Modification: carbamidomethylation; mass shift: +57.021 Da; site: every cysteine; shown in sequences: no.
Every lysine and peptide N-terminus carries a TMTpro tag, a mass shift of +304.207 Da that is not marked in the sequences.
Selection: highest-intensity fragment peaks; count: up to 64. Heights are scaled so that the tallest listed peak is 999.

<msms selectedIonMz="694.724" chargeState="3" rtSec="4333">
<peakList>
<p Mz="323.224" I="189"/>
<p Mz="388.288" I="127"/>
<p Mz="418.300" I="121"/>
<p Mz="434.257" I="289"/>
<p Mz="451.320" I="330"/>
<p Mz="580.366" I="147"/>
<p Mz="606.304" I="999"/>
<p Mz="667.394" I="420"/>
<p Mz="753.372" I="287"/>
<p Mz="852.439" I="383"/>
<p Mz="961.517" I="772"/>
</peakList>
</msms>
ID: EGDFVLRFFSEK [0.99]
PTMs: only the fixed ones | Matched intensity: 70% | Cleavages seen: 7 of 11 | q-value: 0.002 | Protein match: Calpain-1 catalytic subunit (CAPN1, P07384) | Precursor neutral mass: 2081.150 Da
Explained peaks: 606.304 (b3), 667.394 (y3), 852.439 (b5), 451.320 (y1), 434.257 (b1), 753.372 (b4), 580.366 (y2)

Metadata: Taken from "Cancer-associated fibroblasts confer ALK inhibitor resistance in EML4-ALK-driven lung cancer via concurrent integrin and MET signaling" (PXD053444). Organism: Homo sapiens. Sample conditions: run type: fraction series; extract: whole proteome (no phospho-enrichment); tmt channels: vehicle (DMSO) or ALK inhibitor (AL1), monoculture or coculture with fibroblasts, 4 replicates each; fraction: 22. Digestion: trypsin. Mass spectrometer used: Q Exactive.